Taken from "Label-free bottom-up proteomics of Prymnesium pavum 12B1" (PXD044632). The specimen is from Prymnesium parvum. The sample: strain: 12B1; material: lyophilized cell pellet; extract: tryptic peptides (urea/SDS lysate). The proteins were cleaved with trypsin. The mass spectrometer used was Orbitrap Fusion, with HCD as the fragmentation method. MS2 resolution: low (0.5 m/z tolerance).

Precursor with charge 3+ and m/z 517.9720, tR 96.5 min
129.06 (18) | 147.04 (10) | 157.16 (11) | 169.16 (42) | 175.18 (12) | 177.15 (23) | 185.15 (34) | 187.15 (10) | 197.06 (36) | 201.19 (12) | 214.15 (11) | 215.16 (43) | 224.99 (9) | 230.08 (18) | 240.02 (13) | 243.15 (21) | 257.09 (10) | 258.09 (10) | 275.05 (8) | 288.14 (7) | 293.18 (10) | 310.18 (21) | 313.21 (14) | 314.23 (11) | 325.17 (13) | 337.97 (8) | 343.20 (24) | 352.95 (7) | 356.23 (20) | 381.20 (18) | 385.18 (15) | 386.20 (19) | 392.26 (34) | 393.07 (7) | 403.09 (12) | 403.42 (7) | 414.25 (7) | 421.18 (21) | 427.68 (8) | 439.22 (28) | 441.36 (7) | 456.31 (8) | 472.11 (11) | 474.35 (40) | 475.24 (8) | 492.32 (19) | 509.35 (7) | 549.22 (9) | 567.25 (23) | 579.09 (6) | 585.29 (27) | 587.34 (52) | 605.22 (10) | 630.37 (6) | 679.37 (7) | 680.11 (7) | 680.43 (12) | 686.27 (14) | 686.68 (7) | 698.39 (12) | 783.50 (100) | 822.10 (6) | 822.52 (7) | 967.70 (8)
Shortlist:
1. ELITQLAPVLAQQK - almost certain, 99%
Mods: none | Calculated monoisotopic mass: 1550.9032 Da | Share of listed intensity explained: 46% | Bond coverage: 10 of 13 | Stretches of unproven order: E1-L2, T4-Q5, P8-V9
Ion assignments: 147.04 -> y1 | 275.05 -> y2 | 403.09 -> y3 | 474.35 -> y4 | 587.34 -> y5 | 783.50 -> y7 | 392.26 -> y7^2+ | 427.68 -> y8^2+ | 967.70 -> y9 | 243.15 -> b2 | 356.23 -> b3 | 585.29 -> b5 | 698.39 -> b6 | 386.20 -> y3-NH3 | 456.31 -> y4-H2O | 439.22 -> b4-H2O | 680.43 -> b6-H2O | 630.37 -> b12-H2O^2+ | 215.16 -> a2 | 385.18 -> b7^2+ or y3-H2O | 475.24 -> y4 isotope